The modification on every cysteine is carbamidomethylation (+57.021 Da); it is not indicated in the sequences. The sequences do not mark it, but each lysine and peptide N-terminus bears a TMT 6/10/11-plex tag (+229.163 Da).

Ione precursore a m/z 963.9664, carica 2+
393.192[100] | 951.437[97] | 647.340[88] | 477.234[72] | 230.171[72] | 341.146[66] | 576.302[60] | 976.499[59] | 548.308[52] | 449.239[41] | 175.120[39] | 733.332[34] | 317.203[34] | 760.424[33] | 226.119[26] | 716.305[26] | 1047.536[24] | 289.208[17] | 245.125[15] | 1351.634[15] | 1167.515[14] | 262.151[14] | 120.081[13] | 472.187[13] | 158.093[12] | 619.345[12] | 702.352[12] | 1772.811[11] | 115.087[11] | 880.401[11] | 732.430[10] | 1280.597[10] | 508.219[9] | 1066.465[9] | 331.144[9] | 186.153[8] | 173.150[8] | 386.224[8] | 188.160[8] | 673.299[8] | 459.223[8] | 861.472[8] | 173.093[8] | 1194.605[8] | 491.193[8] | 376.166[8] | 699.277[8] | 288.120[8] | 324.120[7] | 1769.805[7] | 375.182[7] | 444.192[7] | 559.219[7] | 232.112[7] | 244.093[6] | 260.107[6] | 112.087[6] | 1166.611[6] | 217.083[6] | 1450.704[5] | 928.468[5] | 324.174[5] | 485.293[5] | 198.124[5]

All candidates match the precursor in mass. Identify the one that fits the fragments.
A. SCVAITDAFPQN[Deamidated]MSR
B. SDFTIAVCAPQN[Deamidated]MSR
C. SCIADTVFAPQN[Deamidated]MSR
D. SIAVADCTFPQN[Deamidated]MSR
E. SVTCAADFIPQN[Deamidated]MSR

Option A.

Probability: 0.99
Assigned peaks: y(1) (175.12), y(2) (262.15), y(3) (393.19), y(4) (508.22), y(6) (733.33), y(7) (880.40), y(8) (951.44), y(9) (1066.47), y(10) (1167.52), y(11) (1280.60), y(12) (1351.63), y(13) (1450.70), b(1) (317.20), b(2) (477.23), b(3) (576.30), b(4) (647.34), b(5) (760.42), b(6) (861.47), b(7) (976.50), b(8) (1047.54), b(9) (1194.61), y(1)-NH3 (158.09), y(2)-NH3 (245.13), y(3)-H2O (375.18), y(3)-NH3 (376.17), y(4)-NH3 (491.19), y(6)-NH3 (716.31), b(2)-H2O (459.22), a(1) (289.21), a(2) (449.24), a(3) (548.31), a(4) (619.35), a(5) (732.43), a(9) (1166.61), PQ-CO internal (198.12), TD internal (217.08), PQ internal (226.12), CV-CO internal (232.11), QN[Deamidated] internal (244.09), CV internal (260.11), TDA internal (288.12), CVA internal (331.14), PQN[Deamidated] internal (341.15), PQN[Deamidated]M internal (472.19), PQN[Deamidated]MS internal (559.22), imm R-NH3 (112.09), imm F (120.08), cleaved tag (230.17)